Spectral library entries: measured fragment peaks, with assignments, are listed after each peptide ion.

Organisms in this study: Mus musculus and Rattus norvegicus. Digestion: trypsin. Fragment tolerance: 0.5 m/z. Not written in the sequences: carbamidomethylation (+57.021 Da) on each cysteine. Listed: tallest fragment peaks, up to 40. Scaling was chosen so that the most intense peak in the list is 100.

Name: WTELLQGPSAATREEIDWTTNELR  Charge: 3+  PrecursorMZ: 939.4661
399.28 8
402.24 7
556.23 6
632.42 9 y5
643.47 11 b5
705.42 7
733.53 16 y6
782.15 9
833.55 12
834.46 10
835.57 11 b15(2+)
867.55 10 y14(2+)
902.64 7 y7-17
903.54 10
913.68 8
990.79 10
991.74 11
995.31 37 y17(2+)
1023.77 100 y18(2+)
1024.71 12
1034.52 17 y8
1048.75 6
1049.63 6
1064.82 7
1079.33 31
1087.75 40 y19(2+)
1088.66 7
1105.62 8
1106.69 6
1127.54 11
1144.41 34 y20(2+)
1147.61 11 y9
1168.58 8
1199.07 14
1200.70 13 y21(2+) or b21(2+)
1214.44 9
1252.63 10
1253.73 8
1255.63 7 b12
1265.44 16 y22(2+) or b22(2+)
Probability correct: 0.99

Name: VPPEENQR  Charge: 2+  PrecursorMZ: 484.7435
169.12 8 a2
175.12 2 y1
197.02 13 b2
252.09 1
324.22 1
342.03 1
345.28 1
349.88 2
377.99 2
380.31 1
386.65 17 y6(2+)
406.15 1
412.82 1
417.33 3 y3
419.51 1
420.49 2
423.23 3 b4
424.44 1
432.55 1
435.19 87 y7(2+)
440.38 1
444.68 3
446.66 1
447.44 2
449.44 3
453.15 2
511.32 1
529.34 4 y4-17
546.25 3 y4
576.23 2
603.45 1
624.40 2
645.15 3
662.54 1
675.37 2 y5
711.44 2
772.37 100 y6
794.51 1
812.28 2
839.51 2
Probability correct: 0.99